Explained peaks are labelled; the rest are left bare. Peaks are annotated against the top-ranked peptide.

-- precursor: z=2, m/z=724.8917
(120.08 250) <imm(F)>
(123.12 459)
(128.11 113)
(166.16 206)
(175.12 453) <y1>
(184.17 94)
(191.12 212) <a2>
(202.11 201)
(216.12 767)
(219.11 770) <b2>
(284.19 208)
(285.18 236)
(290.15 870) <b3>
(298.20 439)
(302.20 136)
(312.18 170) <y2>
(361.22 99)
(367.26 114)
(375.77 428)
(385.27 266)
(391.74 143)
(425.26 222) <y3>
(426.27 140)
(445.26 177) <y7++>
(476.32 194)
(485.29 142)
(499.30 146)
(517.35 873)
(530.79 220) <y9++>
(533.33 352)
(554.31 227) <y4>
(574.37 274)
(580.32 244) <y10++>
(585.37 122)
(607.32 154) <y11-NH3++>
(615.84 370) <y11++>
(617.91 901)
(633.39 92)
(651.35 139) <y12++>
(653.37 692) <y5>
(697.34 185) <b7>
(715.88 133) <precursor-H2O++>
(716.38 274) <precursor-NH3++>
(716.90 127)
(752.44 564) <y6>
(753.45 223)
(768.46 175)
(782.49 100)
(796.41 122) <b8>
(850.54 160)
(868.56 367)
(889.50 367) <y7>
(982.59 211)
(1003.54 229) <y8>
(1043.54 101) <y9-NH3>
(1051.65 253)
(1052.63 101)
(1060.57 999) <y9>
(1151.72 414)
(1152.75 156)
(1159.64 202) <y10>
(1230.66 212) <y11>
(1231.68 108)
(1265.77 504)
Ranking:
1. FAAVGNHVVELHR (prob. 99%)
Matched intensity: 46%
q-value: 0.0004
Protein's organism: Escherichia coli
Stretches of unproven order: none

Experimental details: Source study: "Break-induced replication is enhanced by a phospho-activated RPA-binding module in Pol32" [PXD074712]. Species in the dataset: Escherichia coli and Saccharomyces cerevisiae. Experimental condition: material: recombinant Trx-Pol32 RBM (aa 248-264) fusion protein expressed in E. coli; treatment: in vitro kinase reaction with TAP-tagged Cka2. Proteins were cut into peptides with trypsin. Instrument used: Orbitrap Exploris 480. Fragmentation used: HCD.